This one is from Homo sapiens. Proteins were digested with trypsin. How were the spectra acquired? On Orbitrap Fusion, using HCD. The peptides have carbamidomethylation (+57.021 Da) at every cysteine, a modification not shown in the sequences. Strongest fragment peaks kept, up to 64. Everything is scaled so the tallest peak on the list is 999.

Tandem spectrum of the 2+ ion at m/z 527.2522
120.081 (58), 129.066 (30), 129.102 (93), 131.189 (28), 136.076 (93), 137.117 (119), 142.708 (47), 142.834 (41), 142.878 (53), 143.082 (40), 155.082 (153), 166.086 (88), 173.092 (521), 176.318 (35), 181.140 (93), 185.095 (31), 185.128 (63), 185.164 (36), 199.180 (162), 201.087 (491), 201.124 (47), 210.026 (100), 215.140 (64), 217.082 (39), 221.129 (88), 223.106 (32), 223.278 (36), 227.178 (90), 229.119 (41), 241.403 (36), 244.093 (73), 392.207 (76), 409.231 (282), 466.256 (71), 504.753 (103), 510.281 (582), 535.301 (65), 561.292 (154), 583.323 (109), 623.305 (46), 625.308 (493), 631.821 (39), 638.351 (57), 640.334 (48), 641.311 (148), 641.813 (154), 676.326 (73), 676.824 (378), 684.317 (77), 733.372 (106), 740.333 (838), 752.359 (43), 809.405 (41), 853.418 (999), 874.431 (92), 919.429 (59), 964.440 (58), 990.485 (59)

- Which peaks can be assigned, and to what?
  181.140	y1
409.231	y3
510.281	y4
625.308	y5
740.333	y6
853.418	y7
201.087	b2
392.207	y3-NH3
173.092	a2
201.124	internal LD-CO
217.082	internal DT
229.119	internal LD

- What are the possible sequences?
  - AELDDTPMR(+6.02) [99%]

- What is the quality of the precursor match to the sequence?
  Error -0.5 ppm vs. calculated m/z 527.2525.